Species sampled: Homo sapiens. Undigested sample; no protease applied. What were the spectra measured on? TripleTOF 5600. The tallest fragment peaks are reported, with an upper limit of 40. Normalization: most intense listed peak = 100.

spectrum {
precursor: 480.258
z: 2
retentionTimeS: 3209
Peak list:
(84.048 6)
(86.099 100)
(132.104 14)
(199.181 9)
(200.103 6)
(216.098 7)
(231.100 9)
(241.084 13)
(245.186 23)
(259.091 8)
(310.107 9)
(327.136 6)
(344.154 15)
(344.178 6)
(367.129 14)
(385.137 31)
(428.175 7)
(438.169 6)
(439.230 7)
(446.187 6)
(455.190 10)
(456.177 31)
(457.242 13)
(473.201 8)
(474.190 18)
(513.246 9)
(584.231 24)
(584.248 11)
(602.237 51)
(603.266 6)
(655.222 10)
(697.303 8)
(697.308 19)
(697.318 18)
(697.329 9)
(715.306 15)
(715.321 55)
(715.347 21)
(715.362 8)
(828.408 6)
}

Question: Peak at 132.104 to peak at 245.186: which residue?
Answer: The gap comes to 113.082. The residue that fits is leucine or isoleucine (L/I), residue mass 113.084.

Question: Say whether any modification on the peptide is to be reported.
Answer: Nope.

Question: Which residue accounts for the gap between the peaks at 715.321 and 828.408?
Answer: The spacing of 113.087 matches leucine or isoleucine (L/I), whose residue mass is 113.084.

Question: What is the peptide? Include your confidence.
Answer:
#1 EESGAQLLL (highly likely)
#2 QSQEELLL (less likely)

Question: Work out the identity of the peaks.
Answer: {"imm(L/I)": 86.099, "b7": 715.321, "b6": 602.237, "b4-H2O": 385.137, "b5-H2O": 456.177, "b6-H2O": 584.231, "y2": 245.186, "b5": 474.190, "b7-H2O": 697.318, "internal SGAQ": 344.154, "y1": 132.104, "b2-H2O": 241.084, "a2": 231.100, "b2": 259.091, "internal SGA": 216.098, "a5": 446.187, "internal AQ": 200.103, "b8": 828.408}

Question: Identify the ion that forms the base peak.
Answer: The ion imm(L/I) accounts for m/z 86.099: the immonium ion of leucine or isoleucine.

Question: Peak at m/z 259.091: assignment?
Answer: m/z 259.091, ion b2, the first 2 residues (EE), charge 1+.

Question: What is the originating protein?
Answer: Cyclin-dependent kinase 4 (CDK4, P11802), residues 265 to 273.